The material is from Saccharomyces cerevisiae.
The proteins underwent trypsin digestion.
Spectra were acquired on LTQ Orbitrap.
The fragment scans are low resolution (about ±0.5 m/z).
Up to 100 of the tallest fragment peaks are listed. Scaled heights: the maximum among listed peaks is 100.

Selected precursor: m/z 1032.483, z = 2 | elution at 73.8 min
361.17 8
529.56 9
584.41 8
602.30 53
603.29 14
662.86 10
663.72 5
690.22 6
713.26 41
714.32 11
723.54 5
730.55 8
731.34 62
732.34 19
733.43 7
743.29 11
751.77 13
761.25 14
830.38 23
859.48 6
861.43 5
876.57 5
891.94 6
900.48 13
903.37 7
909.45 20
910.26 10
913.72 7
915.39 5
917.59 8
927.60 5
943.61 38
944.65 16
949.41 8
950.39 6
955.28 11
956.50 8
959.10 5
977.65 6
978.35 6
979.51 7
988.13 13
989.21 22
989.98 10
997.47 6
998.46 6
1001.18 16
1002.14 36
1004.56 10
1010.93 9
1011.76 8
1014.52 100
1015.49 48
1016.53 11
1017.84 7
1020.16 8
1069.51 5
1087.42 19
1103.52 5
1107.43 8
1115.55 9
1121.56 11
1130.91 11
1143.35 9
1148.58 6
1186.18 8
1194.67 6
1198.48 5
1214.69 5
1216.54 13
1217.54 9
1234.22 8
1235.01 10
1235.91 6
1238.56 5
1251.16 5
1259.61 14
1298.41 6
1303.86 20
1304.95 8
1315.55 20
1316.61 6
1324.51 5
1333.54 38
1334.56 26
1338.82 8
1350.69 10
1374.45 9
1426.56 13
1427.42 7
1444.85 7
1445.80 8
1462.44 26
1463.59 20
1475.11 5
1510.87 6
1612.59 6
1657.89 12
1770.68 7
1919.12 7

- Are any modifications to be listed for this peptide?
  Yep: carbamidomethylation on C3.

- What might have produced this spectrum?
  FVC(cam)GPEASTTALVEPNEDK (prob. 99%)

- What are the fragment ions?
  584.41	y5-H2O
602.30	y5
603.29	y5 isotope
690.22	b6
713.26	y6-H2O
731.34	y6
732.34	y6 isotope
743.29	b7-H2O
761.25	b7
830.38	y7 or b8-H2O
900.48	y17-H2O(2+)
909.45	y17(2+)
943.61	y8
944.65	y8 isotope
949.41	b9
959.10	y18(2+)
997.47	y9-NH3
1014.52	y9
1015.49	y9 isotope
1103.52	b11-H2O
1115.55	y10
1121.56	b11
1198.48	y11-H2O
1216.54	y11 or b12-H2O
1303.86	y12
1304.95	y12 isotope
1315.55	b13-H2O
1316.61	b13-H2O isotope
1333.54	b13
1334.56	b13 isotope
1374.45	y13
1444.85	b14-H2O
1462.44	b14
1463.59	b14 isotope
1657.89	y16

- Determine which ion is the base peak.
  Peak at m/z 1014.52, assigned y9: the last 9 residues (ALVEPNEDK), charge 1+.

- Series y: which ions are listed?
  y5, y6, y8, y9, y10, y12, y13, y16, y17 and y18.

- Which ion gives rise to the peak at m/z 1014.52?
  The ion observed at m/z 1014.52 is y9. It represents the last 9 residues (ALVEPNEDK), charge 1+.